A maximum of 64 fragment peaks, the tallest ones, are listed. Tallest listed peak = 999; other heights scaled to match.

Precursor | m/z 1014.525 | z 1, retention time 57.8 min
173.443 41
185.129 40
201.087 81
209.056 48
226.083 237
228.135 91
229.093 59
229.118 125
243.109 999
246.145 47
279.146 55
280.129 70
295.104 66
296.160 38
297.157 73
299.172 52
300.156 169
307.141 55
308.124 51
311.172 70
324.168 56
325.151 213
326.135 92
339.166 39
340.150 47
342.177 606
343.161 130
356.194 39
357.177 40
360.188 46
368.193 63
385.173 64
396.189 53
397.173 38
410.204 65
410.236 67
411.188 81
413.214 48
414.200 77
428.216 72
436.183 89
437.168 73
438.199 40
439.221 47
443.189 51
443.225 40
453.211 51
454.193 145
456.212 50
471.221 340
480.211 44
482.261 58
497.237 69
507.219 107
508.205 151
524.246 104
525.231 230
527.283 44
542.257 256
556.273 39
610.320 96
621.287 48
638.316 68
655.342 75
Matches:
1) NQVEALNNL (99%)
Mods: none
Monoisotopic mass: 1013.5142 Da
Intensity explained: 58%
Bond coverage: 6 of 8
Taxon: Homo sapiens
Residues whose order the peaks leave open: N1-Q2, N8-L9
Fragment matches: 246.145 (y2+), 360.188 (y3+), 243.109 (b2+), 342.177 (b3+), 471.221 (b4+), 542.257 (b5+), 655.342 (b6+), 228.135 (y2-H2O+), 527.283 (y5-NH3+), 453.211 (b4-H2O+), 454.193 (b4-NH3+), 524.246 (b5-H2O+), 525.231 (b5-NH3+), 638.316 (b6-NH3+), 443.225 (a4+), 185.129 (internal-AL), 201.087 (internal-EA), 229.093 (internal-NN), 229.118 (internal-VE), 299.172 (internal-ALN), 300.156 (internal-VEA), 339.166 (internal-QVE-H2O), 357.177 (internal-QVE), 413.214 (internal-ALNN), 428.216 (internal-QVEA)

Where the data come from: Sample organism: Homo sapiens. No protease digestion was performed before the peptides were measured. Acquisition instrument: Orbitrap Fusion.